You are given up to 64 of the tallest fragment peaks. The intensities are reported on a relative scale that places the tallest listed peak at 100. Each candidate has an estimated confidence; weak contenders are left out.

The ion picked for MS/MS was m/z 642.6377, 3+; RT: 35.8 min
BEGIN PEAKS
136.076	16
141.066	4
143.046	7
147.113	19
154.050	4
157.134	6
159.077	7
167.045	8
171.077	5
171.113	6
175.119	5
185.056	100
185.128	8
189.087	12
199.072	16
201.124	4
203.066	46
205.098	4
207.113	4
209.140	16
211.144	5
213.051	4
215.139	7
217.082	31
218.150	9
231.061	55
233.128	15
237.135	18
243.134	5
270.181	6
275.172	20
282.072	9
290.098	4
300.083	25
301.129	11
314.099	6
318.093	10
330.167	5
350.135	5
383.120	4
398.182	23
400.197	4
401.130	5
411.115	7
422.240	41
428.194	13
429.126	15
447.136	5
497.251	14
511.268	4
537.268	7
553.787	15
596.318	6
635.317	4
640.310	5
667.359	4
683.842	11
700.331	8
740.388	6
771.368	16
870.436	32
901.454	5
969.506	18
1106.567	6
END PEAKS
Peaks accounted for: 147.113 y1, 218.150 y2, 275.172 y3, 422.240 y4, 537.268 y5, 700.331 y6, 771.368 y7, 870.436 y8, 969.506 y9, 1106.567 y10, 553.787 y10 2+, 635.317 y11 2+, 683.842 y12 2+, 740.388 y13 2+, 231.061 b2, 318.093 b3, 447.136 b4, 201.124 y2-NH3, 213.051 b2-H2O, 300.083 b3-H2O, 429.126 b4-H2O, 203.066 a2, 290.098 a3, 171.113 int VA, 189.087 int SE-CO, 199.072 int SE-H2O, 205.098 int FG, 209.140 int HV-CO, 211.144 int LP, 215.139 int EL-CO, 217.082 int SE, 237.135 int HV, 243.134 int EL, 270.181 int VVA, 301.129 int YH, 330.167 int SEL, 350.135 int AYD, 398.182 int PYH, 400.197 int YHV, 497.251 int PYHV, 511.268 int LPYH, 596.318 int PYHVV, 667.359 int PYHVVA, 136.076 immonium Y
Best hit: DDSELPYHVVAYDFGAK (99%)
Elemental formula: C88H124N20O29 | Precursor mass error: +3.6 ppm | Intensity explained: 73% | Backbone bonds with an ion: 15 of 16 | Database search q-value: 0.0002 | From protein: Carbamoyl phosphate synthase small chain (carA, A0AAW4AEB8) | Precursor neutral mass: 1924.891 Da | Order not fixed by the main ion series: none

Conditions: Taxon: Vibrio anguillarum. Digestion was done with trypsin. For these measurements the instrument was Q Exactive and fragmentation was done by HCD.